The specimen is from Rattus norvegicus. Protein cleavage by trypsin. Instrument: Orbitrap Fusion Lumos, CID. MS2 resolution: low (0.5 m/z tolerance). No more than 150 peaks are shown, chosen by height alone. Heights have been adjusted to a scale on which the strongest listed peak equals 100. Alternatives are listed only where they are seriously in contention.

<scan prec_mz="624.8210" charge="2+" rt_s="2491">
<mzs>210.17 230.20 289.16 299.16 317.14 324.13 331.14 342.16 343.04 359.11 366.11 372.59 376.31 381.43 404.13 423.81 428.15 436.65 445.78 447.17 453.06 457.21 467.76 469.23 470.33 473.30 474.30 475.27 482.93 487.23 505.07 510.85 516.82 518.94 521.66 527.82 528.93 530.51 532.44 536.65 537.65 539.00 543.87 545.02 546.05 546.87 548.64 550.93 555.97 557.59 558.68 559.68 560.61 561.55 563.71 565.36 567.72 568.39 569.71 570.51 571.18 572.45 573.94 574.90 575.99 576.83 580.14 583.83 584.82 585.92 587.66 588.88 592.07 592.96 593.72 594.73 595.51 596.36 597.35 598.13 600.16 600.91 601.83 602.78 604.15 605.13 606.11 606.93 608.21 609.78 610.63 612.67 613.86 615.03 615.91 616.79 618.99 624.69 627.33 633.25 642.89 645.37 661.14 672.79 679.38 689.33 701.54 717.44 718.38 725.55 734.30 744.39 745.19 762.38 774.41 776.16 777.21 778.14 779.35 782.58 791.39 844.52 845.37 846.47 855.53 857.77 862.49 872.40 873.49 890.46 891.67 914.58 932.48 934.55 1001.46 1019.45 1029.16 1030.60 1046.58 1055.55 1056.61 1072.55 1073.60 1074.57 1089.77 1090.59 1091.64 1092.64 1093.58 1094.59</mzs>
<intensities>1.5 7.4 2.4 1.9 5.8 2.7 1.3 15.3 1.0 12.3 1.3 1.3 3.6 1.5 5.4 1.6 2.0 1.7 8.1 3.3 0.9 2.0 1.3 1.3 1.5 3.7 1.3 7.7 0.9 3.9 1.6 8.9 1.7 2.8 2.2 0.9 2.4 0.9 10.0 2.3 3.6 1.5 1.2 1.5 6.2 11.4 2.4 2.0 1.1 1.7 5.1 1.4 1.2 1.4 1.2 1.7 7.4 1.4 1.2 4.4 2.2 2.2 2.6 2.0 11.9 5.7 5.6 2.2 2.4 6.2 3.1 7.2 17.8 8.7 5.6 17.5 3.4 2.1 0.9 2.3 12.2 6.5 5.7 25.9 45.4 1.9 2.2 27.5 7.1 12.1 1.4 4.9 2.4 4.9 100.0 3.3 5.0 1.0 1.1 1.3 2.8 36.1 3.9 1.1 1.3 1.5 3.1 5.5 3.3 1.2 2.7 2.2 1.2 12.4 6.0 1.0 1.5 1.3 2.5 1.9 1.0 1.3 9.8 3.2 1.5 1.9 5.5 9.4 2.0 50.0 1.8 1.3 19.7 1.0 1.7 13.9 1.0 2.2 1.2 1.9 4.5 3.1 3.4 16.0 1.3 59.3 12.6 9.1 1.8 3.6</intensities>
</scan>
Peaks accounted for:
y3	359.11
y4	487.23
y6	645.37
y7	774.41
y8	845.37
y9	932.48
b1	317.14
b3	475.27
b4	604.15
b6	762.38
b7	890.46
b9	1074.57
y3-NH3	342.16
b6-H2O	744.39
b7-H2O	872.40
b9-H2O	1056.61
a1	289.16
a2	376.31
a7	862.49
precursor-H2O²⁺	615.91
b4+i	605.13
y8+i	846.47
ID: [+229.1629]-SSAEGTQPSR
Probability: 99%
Next best: -
PTMs: a TMT 6/10/11-plex tag on the N-terminus
Chemical formula: C47[13C]4H86N15[15N]O20
Calculated mass: 1247.6309 Da
Matched intensity: 41%
Bond coverage: 7 of 9
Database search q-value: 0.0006
Observed mass: 1247.627 Da
Peptide ends: one end was not made by the enzyme
Order not shown by the fragments: G5-T6, P8-S9